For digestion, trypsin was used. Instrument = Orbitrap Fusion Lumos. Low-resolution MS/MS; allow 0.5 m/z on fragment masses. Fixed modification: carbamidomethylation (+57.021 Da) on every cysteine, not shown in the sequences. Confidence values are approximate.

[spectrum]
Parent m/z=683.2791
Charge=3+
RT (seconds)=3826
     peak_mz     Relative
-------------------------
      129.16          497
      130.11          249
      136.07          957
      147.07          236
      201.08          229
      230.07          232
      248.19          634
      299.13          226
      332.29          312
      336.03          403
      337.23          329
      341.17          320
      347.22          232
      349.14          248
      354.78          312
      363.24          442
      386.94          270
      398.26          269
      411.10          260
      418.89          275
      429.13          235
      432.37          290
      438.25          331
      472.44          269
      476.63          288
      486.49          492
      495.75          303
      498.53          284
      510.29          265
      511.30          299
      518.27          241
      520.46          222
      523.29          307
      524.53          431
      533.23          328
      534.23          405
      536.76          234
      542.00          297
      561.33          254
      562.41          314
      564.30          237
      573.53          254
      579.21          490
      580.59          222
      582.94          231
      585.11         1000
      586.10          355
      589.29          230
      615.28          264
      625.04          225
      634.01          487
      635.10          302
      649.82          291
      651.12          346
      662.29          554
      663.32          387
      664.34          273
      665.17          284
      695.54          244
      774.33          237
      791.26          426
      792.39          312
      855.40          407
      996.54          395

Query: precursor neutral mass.
2046.815 Da [(m/z − 1.00728) × 3].

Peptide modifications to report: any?
Yes. Modification entry: phosphorylation on S7 and oxidation on M12.

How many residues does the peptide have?
17 amino acid residues.

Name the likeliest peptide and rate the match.
1. KEDINDS[Phospho]PDVEM[Oxidation]TESDK (secure, 99%)

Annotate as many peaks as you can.
129.16 = y1-18, 147.07 = y1, 230.07 = a2, 349.14 = y3, 486.49 = b4, 561.33 = y5-18, 579.21 = y5, 855.40 = y7

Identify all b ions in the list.
b4.